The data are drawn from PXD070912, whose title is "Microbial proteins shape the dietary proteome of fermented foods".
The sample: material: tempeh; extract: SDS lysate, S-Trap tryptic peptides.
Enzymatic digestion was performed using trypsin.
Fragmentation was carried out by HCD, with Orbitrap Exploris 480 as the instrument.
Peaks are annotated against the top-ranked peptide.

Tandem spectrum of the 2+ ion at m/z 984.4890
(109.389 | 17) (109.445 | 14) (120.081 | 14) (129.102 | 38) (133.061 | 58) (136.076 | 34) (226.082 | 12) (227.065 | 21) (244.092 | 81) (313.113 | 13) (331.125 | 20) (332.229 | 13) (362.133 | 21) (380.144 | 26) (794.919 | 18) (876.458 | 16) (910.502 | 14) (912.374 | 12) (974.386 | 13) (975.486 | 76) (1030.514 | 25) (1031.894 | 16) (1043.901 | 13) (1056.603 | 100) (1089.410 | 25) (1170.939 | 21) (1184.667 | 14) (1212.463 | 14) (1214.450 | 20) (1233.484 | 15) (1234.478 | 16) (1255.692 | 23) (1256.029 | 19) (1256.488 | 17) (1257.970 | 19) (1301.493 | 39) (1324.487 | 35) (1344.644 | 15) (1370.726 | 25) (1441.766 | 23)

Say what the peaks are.
332.229 [y3], 1056.603 [y9], 1184.667 [y10], 1255.692 [y11], 1370.726 [y12], 1441.766 [y13], 794.919 [y14++], 876.458 [y15++], 380.144 [b3], 912.374 [b8], 129.102 [y1-H2O], 362.133 [b3-H2O], 975.486 [precursor-H2O++], 120.081 [immonium F], 136.076 [immonium Y]

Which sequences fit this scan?
ESYFADAQPLQKEEGKK [very strong, 99%]

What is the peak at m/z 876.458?
The identity of the m/z 876.458 peak is y15++: the last 15 residues (YFADAQPLQKEEGKK), charge 2+.

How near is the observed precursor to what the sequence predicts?
Calculation gives m/z 984.4891, hence an error of -0.1 ppm.

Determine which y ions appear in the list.
y3, y9, y10, y11, y12, y13, y14 and y15.